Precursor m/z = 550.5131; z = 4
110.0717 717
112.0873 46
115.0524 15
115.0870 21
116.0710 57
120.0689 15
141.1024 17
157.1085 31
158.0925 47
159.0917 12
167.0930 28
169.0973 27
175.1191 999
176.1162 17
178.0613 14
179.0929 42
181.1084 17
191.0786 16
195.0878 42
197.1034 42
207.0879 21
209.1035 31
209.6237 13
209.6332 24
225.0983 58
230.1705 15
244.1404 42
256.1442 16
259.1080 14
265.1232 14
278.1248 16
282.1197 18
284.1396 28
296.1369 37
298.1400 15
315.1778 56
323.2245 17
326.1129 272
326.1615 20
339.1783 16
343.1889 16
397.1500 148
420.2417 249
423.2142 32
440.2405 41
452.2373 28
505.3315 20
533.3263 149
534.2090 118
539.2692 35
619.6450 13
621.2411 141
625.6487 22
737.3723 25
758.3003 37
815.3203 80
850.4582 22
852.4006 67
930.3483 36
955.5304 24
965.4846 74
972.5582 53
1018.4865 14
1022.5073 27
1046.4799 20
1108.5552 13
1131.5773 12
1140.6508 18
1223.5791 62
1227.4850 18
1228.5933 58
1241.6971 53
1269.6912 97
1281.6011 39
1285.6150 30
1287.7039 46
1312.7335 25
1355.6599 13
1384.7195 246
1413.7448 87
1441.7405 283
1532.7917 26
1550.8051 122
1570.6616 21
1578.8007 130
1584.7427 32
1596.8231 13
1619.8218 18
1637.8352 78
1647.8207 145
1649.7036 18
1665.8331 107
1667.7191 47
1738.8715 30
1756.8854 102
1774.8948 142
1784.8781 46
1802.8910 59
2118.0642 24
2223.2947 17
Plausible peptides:
#1 [TMTpro]-DLPWRPAEDGHSHAC[Trioxidation]R (prob. 0.90)
Modifications: a TMTpro tag on the N-terminus and trioxidation on C15
Molecular formula: C86[13C]7H140N28[15N]2O30S
Theoretical neutral mass: 2198.0248 Da
Error: -0.7 ppm
Share of listed intensity explained: 79%
Protein match: Laminin subunit beta-2 (LAMB2, P55268)
Residues: 330-345
Species: Homo sapiens
Fragment annotation: 110.07 -> immonium H | 112.09 -> immonium R-NH3 | 141.10 -> internal-PA-CO | 157.11 -> y1-H2O | 158.09 -> y1-NH3 | 159.09 -> immonium W | 167.09 -> internal-GH-CO | 169.10 -> internal-PA | 175.12 -> y1 | 181.11 -> internal-HA-CO | 195.09 -> internal-GH | 197.10 -> internal-HS-CO | 207.09 -> internal-HS-H2O | 209.10 -> internal-HA | 225.10 -> internal-HS | 256.14 -> internal-PW-CO | 278.12 -> internal-SHA-H2O | 282.12 -> internal-GHS | 284.14 -> internal-PW | 296.14 -> internal-SHA | 298.14 -> internal-PAE | 326.11 -> y2 | 343.19 -> internal-WR | 397.15 -> y3 | 420.24 -> b1 | 440.24 -> internal-PWR | 505.33 -> a2 | 533.33 -> b2 | 534.21 -> y4 | 621.24 -> y5 | 737.37 -> internal-PWRPAE | 758.30 -> y6 | 815.32 -> y7 | 930.35 -> y8 | 955.53 -> b5-NH3 | 972.56 -> b5 | 1140.65 -> b7 | 1227.49 -> y11 | 1241.70 -> a8 | 1269.69 -> b8 | 1384.72 -> b9 | 1413.74 -> a10 | 1441.74 -> b10 | 1550.81 -> a11 | 1578.80 -> b11 | 1637.84 -> a12 | 1647.82 -> b12-H2O | 1665.83 -> b12 | 1774.89 -> a13 | 1784.88 -> b13-H2O | 1802.89 -> b13

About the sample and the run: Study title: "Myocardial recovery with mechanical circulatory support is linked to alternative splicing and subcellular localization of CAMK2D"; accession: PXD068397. The sample is from Homo sapiens. Digestion protease: trypsin. Source instrument: Q Exactive HF-X. Processing: isotope clusters collapsed and converted to charge 1; other peaks left as measured.